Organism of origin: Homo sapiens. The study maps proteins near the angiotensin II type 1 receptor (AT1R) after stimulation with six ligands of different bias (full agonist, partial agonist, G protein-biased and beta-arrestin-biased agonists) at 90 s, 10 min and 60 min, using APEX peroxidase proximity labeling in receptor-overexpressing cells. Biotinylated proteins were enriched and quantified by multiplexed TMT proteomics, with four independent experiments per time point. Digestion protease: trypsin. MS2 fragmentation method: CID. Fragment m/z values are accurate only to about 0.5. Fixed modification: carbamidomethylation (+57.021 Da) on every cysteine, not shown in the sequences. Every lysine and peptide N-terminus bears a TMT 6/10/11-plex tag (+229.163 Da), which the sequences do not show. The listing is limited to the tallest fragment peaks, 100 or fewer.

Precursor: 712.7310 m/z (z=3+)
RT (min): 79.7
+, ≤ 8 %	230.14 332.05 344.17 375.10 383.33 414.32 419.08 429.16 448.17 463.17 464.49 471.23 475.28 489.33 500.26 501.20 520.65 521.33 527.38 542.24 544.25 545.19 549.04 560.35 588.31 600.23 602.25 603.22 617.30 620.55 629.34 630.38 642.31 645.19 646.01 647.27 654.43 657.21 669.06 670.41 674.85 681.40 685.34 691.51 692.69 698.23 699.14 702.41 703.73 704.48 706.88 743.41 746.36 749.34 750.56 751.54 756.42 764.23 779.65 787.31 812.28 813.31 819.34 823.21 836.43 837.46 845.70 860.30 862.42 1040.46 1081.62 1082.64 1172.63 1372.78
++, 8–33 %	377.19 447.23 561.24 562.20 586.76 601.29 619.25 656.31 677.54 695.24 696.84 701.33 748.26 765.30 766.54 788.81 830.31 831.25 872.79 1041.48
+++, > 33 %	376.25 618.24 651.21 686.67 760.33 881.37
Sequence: AILESSPIMEAFGNAK
Confidence in the match: 0.99
Runners-up: nothing close
Mass error: +0.4 ppm
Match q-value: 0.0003
Protein match: Unconventional myosin-X (MYO10, Q9HD67)
Species: Homo sapiens
What each peak is: y1 376.25; y1 13C 377.19; b2 414.32; y2-H2O 429.16; y2 447.23; y2 13C 448.17; b3 527.38; y3-NH3 544.25; y3 561.24; b9^2+ 586.76; y4-H2O 600.23; y4-NH3 601.29; y4-NH3 13C 602.25; y4 618.24; y4 13C 619.25; b10^2+ 651.21; b4 656.31; b4 13C 657.21; b11-H2O^2+ 677.54; b11^2+ 686.67; b5 743.41; y5-NH3 748.26; b12^2+ 760.33; y5 765.30; b13^2+ 788.81; y6-NH3 819.34; b6 830.31; y6 836.43; b15^2+ 881.37; b8 1040.46